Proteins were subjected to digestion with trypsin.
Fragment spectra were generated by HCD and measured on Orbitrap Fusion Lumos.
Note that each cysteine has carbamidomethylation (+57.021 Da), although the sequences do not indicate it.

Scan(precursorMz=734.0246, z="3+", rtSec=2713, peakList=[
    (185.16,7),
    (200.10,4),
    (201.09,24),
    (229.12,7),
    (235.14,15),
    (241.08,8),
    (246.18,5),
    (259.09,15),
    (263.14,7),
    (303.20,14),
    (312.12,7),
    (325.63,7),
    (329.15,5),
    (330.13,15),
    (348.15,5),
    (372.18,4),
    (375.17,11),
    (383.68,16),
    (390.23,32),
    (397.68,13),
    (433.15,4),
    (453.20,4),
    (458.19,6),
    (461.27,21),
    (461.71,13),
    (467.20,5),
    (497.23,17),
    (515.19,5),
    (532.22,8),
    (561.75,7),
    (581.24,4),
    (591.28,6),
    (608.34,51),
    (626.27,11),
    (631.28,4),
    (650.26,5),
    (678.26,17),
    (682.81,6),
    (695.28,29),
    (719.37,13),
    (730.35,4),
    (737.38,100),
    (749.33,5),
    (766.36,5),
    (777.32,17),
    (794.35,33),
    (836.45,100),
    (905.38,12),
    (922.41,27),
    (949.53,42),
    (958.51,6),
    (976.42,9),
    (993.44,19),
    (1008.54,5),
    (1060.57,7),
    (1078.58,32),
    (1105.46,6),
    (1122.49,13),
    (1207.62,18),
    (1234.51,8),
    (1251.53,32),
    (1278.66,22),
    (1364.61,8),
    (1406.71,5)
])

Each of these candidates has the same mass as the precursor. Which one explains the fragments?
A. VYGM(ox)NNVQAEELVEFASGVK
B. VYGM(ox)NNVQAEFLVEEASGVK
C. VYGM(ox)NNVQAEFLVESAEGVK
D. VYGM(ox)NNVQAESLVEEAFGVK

A (VYGM(ox)NNVQAEELVEFASGVK). Number of matched b and y ions: 22 for A, 16 for B, 14 for C and 14 for D.

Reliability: high, 99%
Ion assignments: internal-QA = 200.10; internal-AE = 201.09; internal-VE = 229.12; a2 = 235.14; internal-EE-H2O = 241.08; y2 = 246.18; internal-EE = 259.09; b2 = 263.14; y3 = 303.20; internal-AEE-H2O = 312.12; internal-QAE = 329.15; internal-AEE = 330.13; internal-EEL = 372.18; y4 = 390.23; internal-GM(ox)NN = 433.15; internal-QAEE = 458.19; y5 = 461.27; b4 = 467.20; b5 = 581.24; y6 = 608.34; b6-CH4SO = 631.28; b6-NH3 = 678.26; b6 = 695.28; y7-H2O = 719.37; b7-CH4SO = 730.35; y7 = 737.38; a7 = 766.36; b7-NH3 = 777.32; b7 = 794.35; y8 = 836.45; b8-NH3 = 905.38; b8 = 922.41; y9 = 949.53; b9-NH3 = 976.42; b9 = 993.44; y10-H2O = 1060.57; y10 = 1078.58; b10-NH3 = 1105.46; b10 = 1122.49; y11 = 1207.62; b11-NH3 = 1234.51; b11 = 1251.53; y12 = 1278.66; b12 = 1364.61; y13 = 1406.71